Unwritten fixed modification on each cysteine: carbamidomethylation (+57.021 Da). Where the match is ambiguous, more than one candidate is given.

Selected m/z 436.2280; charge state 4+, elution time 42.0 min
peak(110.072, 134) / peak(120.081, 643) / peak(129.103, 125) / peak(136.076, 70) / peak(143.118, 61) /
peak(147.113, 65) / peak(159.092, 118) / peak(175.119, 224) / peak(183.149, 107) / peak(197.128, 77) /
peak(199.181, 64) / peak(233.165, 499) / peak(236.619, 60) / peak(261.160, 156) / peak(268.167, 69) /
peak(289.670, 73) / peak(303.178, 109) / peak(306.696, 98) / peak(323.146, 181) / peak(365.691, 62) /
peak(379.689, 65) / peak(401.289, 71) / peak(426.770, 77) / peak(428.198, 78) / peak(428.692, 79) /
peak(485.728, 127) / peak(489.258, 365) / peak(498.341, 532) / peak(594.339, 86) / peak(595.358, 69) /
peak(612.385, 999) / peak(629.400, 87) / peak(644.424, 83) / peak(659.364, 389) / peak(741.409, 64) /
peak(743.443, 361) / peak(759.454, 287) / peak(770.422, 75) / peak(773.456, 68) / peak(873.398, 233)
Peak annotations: y1 +R 175.119; y2 +Q 303.178; y3 +W 489.258; y5 +GL 659.364; b3 +GHQ 323.146; b7^2 379.689; b8 +D 873.398; b9^2 +P 485.728; y3-NH3^2 236.619; b8-H2O^2 428.198; b8-NH3^2 428.692; int PLG 268.167; immonium H 110.072; immonium W 159.092
Candidates, best first:
- GHQHANLDPLGLWQR | 99%
Modifications: none | Molecular formula: C77H116N26O21 | Calculated monoisotopic mass: 1740.8808 Da | Error: +1.2 ppm | Explained intensity: 31% | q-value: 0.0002

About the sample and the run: The digestion used trypsin. Instrument = Orbitrap Fusion Lumos; fragmentation = HCD.